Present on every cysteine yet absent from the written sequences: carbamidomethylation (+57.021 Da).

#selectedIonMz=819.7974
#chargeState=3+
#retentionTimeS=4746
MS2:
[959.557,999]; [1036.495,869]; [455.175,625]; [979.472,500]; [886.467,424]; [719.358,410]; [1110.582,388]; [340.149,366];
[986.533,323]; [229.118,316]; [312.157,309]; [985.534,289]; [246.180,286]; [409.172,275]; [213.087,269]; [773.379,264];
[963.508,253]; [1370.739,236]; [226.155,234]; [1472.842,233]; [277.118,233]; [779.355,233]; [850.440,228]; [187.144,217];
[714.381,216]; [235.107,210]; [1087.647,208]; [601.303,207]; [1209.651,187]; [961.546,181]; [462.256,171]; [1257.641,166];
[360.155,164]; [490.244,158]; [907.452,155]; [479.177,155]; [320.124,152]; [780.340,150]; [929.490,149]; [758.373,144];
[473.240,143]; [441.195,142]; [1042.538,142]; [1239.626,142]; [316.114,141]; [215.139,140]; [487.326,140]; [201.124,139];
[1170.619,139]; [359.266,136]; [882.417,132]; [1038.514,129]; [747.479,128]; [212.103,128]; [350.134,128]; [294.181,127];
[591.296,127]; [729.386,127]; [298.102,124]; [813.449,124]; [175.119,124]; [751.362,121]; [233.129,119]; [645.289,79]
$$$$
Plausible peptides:
- KPDIDGFLVGGASLKPDFIQIVK, near certain
Precursor mass error: +1.0 ppm
Explained intensity: 38%
Cleavages seen: 14 of 22
Protein: Triosephosphate isomerase (DPMN_130330, A0A9D4H4Y6)
Residues: 226-248
Protein's organism: Dreissena polymorpha
Precursor neutral mass: 2456.370 Da
Annotated peaks: 246.180 y2+, 359.266 y3+, 487.326 y4+, 747.479 y6+, 959.557 y8+, 1087.647 y9+, 1472.842 y14+, 226.155 b2+, 773.379 b7+, 886.467 b8+, 985.534 b9+, 1042.538 b10+, 1170.619 b12+, 1257.641 b13+, 1370.739 b14+, 929.490 b18++, 1239.626 b13-H2O+, 320.124 int. DGF, 360.155 int. PDF, 441.195 int. PDID, 473.240 int. PDFI, 645.289 int. PDIDGF, 714.381 int. PDFIQI, 986.533 b9+ iso1

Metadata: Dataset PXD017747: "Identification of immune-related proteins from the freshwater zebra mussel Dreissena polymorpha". The sample derives from Dreissena polymorpha. The digesting enzyme was trypsin. Instrument = Q Exactive HF.